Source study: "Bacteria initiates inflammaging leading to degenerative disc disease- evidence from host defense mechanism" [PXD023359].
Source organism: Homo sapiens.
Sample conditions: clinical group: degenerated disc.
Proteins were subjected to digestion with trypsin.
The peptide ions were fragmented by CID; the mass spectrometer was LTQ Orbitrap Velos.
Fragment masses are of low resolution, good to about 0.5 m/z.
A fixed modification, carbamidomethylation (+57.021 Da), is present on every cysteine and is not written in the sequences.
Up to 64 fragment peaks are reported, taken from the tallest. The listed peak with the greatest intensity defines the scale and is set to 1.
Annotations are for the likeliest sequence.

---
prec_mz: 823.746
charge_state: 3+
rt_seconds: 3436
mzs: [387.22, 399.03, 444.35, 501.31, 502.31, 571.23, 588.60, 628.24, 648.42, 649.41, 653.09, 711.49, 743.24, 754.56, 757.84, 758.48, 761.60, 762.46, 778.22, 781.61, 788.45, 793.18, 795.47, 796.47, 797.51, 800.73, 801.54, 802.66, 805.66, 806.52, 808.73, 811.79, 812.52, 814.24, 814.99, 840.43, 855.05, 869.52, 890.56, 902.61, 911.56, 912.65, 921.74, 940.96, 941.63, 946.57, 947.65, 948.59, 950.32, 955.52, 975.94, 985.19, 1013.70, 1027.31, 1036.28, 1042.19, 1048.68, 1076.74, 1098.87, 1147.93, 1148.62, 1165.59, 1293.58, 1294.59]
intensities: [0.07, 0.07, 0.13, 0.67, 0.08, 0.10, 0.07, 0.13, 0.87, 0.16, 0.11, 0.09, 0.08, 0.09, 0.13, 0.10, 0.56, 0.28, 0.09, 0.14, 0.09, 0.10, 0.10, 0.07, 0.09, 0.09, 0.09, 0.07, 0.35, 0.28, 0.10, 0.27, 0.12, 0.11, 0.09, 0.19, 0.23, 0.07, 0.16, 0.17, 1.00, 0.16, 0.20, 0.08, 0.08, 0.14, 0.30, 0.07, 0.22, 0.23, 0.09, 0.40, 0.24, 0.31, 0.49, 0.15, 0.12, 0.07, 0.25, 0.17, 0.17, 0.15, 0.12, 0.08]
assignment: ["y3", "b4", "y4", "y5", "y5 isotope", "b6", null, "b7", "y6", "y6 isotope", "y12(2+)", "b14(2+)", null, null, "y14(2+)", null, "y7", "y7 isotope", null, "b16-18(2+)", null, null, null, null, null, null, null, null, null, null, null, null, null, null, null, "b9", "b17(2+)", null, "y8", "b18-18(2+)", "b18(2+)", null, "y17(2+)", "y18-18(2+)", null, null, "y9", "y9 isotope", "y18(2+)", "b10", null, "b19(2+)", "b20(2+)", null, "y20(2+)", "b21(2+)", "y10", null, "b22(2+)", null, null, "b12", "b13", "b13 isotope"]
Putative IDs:
- GLDLN[+0.9840]GGPDDPLQQTGQ[+0.9840]LFGGLVR 80%
- GLDLN[+0.9840]GGPDDPLQ[+0.9840]QTGQLFGGLVR 10%
- GLDLN[+0.9840]GGPDDPLQQ[+0.9840]TGQLFGGLVR 5%